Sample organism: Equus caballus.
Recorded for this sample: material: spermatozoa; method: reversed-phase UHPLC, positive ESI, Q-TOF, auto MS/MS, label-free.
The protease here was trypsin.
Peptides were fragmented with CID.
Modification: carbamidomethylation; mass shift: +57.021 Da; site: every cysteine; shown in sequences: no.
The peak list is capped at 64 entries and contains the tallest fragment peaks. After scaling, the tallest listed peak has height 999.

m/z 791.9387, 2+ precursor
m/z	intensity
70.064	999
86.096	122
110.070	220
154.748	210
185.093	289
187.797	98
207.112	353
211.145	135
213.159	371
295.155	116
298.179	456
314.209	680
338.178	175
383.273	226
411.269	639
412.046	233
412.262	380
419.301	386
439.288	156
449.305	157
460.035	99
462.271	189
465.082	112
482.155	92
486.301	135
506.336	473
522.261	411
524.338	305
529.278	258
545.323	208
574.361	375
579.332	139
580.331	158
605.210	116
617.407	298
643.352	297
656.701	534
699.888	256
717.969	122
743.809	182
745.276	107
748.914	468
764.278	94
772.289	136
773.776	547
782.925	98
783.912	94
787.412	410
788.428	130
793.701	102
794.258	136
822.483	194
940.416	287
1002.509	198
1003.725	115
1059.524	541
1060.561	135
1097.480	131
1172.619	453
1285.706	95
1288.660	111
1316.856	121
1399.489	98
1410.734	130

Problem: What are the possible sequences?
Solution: SPILLGSQAHQIYR
Estimated confidence: 99%
Next best: -

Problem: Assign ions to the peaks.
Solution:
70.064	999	imm P
86.096	122	imm L/I
110.070	220	imm H
154.748	210	unknown
185.093	289	b2
187.797	98	unknown
207.112	353	unknown
211.145	135	unknown
213.159	371	unknown
295.155	116	unknown
298.179	456	b3
314.209	680	unknown
338.178	175	y2
383.273	226	unknown
411.269	639	unknown
412.046	233	unknown
412.262	380	unknown
419.301	386	unknown
439.288	156	unknown
449.305	157	unknown
460.035	99	unknown
462.271	189	unknown
465.082	112	unknown
482.155	92	unknown
486.301	135	unknown
506.336	473	b5-H2O
522.261	411	unknown
524.338	305	b5
529.278	258	unknown
545.323	208	unknown
574.361	375	unknown
579.332	139	y4
580.331	158	unknown
605.210	116	unknown
617.407	298	unknown
643.352	297	y11++
656.701	534	unknown
699.888	256	y12++
717.969	122	unknown
743.809	182	unknown
745.276	107	unknown
748.914	468	unknown
764.278	94	unknown
772.289	136	unknown
773.776	547	unknown
782.925	98	precursor-H2O++
783.912	94	unknown
787.412	410	y6
788.428	130	unknown
793.701	102	unknown
794.258	136	unknown
822.483	194	unknown
940.416	287	unknown
1002.509	198	y8
1003.725	115	unknown
1059.524	541	y9
1060.561	135	unknown
1097.480	131	unknown
1172.619	453	y10
1285.706	95	y11
1288.660	111	unknown
1316.856	121	unknown
1399.489	98	unknown
1410.734	130	unknown

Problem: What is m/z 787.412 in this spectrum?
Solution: At m/z 787.412: y6, corresponding to the last 6 residues (AHQIYR), charge 1+.

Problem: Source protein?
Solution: 3-hydroxyisobutyrate dehydrogenase (HIBADH, F6XXT9), residues 380 to 393.

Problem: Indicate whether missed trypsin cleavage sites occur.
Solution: Zero missed sites.

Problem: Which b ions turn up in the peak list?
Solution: b2, b3 and b5.